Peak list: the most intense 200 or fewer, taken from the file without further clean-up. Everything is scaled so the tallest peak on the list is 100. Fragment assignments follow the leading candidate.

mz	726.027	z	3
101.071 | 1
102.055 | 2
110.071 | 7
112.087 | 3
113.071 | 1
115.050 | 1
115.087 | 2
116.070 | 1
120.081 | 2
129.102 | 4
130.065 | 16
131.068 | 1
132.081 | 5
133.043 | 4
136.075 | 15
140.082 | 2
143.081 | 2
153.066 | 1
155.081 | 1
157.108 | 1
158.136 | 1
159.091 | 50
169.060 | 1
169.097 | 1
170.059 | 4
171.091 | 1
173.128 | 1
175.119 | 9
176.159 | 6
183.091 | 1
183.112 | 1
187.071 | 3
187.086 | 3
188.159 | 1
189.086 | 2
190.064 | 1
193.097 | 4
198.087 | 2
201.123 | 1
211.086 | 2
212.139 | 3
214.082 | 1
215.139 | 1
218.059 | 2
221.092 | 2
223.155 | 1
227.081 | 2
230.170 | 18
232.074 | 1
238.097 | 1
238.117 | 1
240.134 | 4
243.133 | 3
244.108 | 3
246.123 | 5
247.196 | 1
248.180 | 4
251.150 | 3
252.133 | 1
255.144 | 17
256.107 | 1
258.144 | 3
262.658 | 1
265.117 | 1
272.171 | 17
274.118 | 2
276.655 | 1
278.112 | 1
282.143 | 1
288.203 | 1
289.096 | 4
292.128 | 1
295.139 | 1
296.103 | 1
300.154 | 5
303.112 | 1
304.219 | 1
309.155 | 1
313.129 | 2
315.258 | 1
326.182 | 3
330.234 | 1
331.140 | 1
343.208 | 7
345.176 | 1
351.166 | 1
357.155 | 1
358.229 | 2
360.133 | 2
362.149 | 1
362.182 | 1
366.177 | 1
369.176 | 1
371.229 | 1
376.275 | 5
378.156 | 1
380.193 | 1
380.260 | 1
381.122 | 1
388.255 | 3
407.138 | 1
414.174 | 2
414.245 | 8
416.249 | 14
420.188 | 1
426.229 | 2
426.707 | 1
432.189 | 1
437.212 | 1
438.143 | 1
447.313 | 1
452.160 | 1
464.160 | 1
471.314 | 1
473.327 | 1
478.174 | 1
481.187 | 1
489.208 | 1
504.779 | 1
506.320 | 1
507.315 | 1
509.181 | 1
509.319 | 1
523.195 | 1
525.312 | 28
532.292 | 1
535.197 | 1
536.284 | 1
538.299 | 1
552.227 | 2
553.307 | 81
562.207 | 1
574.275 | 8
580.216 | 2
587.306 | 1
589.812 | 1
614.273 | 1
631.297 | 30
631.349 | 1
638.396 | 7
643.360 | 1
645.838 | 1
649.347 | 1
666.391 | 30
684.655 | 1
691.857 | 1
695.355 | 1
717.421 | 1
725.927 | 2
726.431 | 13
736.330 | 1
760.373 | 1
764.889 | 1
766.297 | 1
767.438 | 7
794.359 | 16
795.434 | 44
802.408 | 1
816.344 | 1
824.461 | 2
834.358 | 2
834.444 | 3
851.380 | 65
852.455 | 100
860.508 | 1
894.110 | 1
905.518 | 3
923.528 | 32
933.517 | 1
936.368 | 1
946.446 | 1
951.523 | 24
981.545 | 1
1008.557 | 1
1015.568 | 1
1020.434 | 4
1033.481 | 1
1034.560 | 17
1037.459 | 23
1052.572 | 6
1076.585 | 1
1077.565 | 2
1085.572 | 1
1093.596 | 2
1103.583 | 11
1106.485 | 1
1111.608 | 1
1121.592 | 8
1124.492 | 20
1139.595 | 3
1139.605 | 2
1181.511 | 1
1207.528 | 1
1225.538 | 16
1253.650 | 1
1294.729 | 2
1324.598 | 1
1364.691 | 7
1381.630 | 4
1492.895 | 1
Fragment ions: 175.119 y1 +R, 272.171 y2 +P, 343.208 y3 +A, 414.245 y4 +A, 574.275 y5 +C[Carbamidomethyl], 631.297 y6 +G, 794.359 y7 +Y, 851.380 y8 +G, 1037.459 y9 +W, 1124.492 y10 +S, 1225.538 y11 +T, 1324.598 y12 +V, 1381.630 y13 +G, 416.249 b1 +[TMT6plex]-W, 553.307 b2 +H, 666.391 b3 +L, 795.434 b4 +E, 852.455 b5 +G, 951.523 b6 +V, 1052.572 b7 +T, 1139.605 b8 +S, 691.857 b10++ +WG, 157.108 y1-H2O, 255.144 y2-NH3, 326.182 y3-NH3, 614.273 y6-NH3, 834.358 y8-NH3, 1020.434 y9-NH3, 1106.485 y10-H2O, 1207.528 y11-H2O, 834.444 b5-H2O, 933.517 b6-H2O, 1034.560 b7-H2O, 1121.592 b8-H2O, 1364.691 b10-H2O, 388.255 a1, 525.312 a2, 638.396 a3, 767.438 a4, 824.461 a5, 923.528 a6, 1111.608 a8, 115.087 internal AA-CO, 143.081 internal AA, 169.060 internal EG-H2O, 169.097 internal AP, 173.128 internal VT-CO, 183.112 internal VT-H2O, 187.071 internal EG, 189.086 internal TS, 190.064 internal GC[Carbamidomethyl]-CO, 193.097 internal GY-CO, 201.123 internal VT, 215.139 internal LE-CO, 218.059 internal GC[Carbamidomethyl], 221.092 internal GY, 223.155 internal HL-CO, 232.074 internal C[Carbamidomethyl]A, 240.134 internal AAP, 243.133 internal LE, 244.108 internal WG, 246.123 internal SW-CO, 251.150 internal HL, 256.107 internal SW-H2O, 258.144 internal GVT, 274.118 internal SW, 278.112 internal GYG, 282.143 internal LEG-H2O, 289.096 internal GC[Carbamidomethyl]A, 300.154 internal LEG, 303.112 internal C[Carbamidomethyl]AA, 313.129 internal SWG-H2O, 331.140 internal SWG, 345.176 internal GVTS, 360.133 internal GC[Carbamidomethyl]AA, 362.182 internal HLE-H2O, 380.193 internal HLE, 381.122 internal YGC[Carbamidomethyl], 432.189 internal TSWG, 437.212 internal HLEG, 438.143 internal GYGC[Carbamidomethyl], 452.160 internal YGC[Carbamidomethyl]A, 102.055 E immonium, 110.071 H immonium, 112.087 R-NH3 immonium, 133.043 C(cam) immonium, 136.075 Y immonium, 159.091 W immonium, 230.170 whole tag
Putative IDs:
1) [TMT6plex]-WHLEGVTSWGYGC[Carbamidomethyl]AAPR	0.99
Matched intensity: 83%
Bond coverage: 16 of 16
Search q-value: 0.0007
Protein match: Peptidase S1 domain-containing protein (NEMVEDRAFT_v1g85362, A7RKX5)
Position in protein: 204-220
Precursor neutral mass: 2175.059 Da
Order not shown by the fragments: none

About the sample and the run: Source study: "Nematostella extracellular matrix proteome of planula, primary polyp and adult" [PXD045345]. Biological source: Nematostella vectensis. Experimental condition: material: decellularized mesoglea (extracellular matrix). The protein sample was treated with trypsin for digestion. For these measurements the instrument was Q Exactive.